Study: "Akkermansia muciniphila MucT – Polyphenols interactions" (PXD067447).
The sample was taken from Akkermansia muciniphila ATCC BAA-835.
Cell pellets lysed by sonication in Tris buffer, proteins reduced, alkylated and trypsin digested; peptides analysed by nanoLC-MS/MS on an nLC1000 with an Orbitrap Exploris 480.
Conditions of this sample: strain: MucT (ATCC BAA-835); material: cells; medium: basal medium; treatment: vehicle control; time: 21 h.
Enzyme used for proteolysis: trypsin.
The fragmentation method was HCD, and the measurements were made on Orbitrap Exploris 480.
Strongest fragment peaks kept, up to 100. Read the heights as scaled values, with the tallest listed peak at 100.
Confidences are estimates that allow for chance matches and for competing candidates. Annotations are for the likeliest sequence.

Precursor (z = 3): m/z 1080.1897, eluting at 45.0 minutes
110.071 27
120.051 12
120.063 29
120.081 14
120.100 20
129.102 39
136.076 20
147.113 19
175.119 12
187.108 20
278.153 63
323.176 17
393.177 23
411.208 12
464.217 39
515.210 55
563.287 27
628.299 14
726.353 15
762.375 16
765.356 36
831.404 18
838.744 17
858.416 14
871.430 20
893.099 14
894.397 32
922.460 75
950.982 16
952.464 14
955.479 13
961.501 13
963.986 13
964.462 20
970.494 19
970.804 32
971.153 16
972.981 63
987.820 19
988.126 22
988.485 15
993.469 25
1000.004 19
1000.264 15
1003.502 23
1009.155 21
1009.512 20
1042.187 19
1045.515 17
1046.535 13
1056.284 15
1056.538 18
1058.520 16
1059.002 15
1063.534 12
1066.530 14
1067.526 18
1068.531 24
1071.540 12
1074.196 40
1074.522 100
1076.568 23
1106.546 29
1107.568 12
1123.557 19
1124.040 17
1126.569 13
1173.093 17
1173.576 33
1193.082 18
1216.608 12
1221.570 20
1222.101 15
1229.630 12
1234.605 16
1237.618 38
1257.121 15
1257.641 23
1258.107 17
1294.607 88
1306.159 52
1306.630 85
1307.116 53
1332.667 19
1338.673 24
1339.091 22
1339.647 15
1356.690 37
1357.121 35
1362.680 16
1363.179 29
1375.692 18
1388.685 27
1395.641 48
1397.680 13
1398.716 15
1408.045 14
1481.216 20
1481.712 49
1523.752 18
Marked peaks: {"y(1)": 147.113, "y(2)": 278.153, "y(3)": 393.177, "y(4)": 464.217, "y(5)": 563.287, "y(6)": 726.353, "y(12)": 1294.607, "y(13)": 1395.641, "y(14)": 1523.752, "y(14)^2": 762.375, "y(17)^2": 952.464, "y(20)^2": 1123.557, "y(21)^2": 1173.093, "y(22)^2": 1237.618, "y(23)^2": 1306.159, "y(24)^2": 1362.680, "b(5)": 515.210, "b(6)": 628.299, "b(7)": 765.356, "b(8)": 894.397, "b(9)": 993.469, "b(10)": 1106.546, "b(11)": 1234.605, "b(15)^2": 858.416, "b(16)^2": 922.460, "b(17)^2": 972.981, "b(22)^2": 1221.570, "b(23)^2": 1257.121, "b(27)^2": 1481.216, "y(1)-H2O": 129.102, "b(11)-H2O": 1216.608, "b(17)-H2O^2": 963.986, "b(17)-NH3^2": 964.462, "a(2)": 187.108, "precursor-H2O^3": 1074.196, "precursor-NH3^3": 1074.522, "imm. H": 110.071, "imm. Y": 136.076, "y(24)^2 isotope": 1363.179, "b(27)^2 isotope": 1481.712}
Ranked matches:
1. DVDNALHEVIQTWGHKTPEEAAAYVADMK (99%)
Mods: none; Elemental formula: C142H216N38O47S; Intensity explained: 52%; Protein match: assimilatory sulfite reductase (NADPH) (Amuc_0631, B2UPJ1); Location: 338-366; Protein's organism: Akkermansia muciniphila; Order not fixed by the main ion series: D1-A5, W13-H15, P18-A22